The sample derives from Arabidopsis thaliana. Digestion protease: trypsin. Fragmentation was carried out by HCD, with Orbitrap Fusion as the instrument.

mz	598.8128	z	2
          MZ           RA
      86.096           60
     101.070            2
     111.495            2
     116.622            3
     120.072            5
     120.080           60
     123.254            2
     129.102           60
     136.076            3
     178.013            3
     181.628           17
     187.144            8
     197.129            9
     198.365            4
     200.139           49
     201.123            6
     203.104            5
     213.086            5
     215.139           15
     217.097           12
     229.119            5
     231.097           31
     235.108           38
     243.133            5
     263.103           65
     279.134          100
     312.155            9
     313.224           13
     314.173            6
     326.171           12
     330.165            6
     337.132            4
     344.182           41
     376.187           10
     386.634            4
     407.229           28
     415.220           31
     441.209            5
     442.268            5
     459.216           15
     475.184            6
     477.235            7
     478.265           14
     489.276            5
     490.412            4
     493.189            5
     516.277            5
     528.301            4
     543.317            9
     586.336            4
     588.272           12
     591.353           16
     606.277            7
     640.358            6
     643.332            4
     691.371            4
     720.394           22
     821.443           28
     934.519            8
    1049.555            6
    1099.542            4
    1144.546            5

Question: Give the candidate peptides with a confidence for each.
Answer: FDITEIAKPY, 99%

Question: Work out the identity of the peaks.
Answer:
mz,ion
86.096,L/I immonium
120.080,F immonium
136.076,Y immonium
187.144,internal IT-CO
197.129,internal IT-H2O
200.139,internal AK
201.123,internal DI-CO
203.104,internal TE-CO
213.086,internal TE-H2O
215.139,internal IT
229.119,internal DI
231.097,internal TE
235.108,a2
243.133,internal EI
263.103,b2
279.134,y2
312.155,internal DIT-H2O
313.224,internal IAK
314.173,internal EIA
326.171,internal ITE-H2O
330.165,internal DIT
344.182,internal ITE
376.187,b3
407.229,y3
415.220,internal TEIA
442.268,internal EIAK
477.235,b4
478.265,y4
516.277,y9-H2O²⁺
588.272,b5-H2O
591.353,y5
606.277,b5
720.394,y6
821.443,y7
934.519,y8
1049.555,y9

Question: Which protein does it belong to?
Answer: Protein ACTIVITY OF BC1 COMPLEX KINASE 8, chloroplastic (ABC1K8, Q93Y08), residues 614 to 623; number of other genes with the same peptide: 1.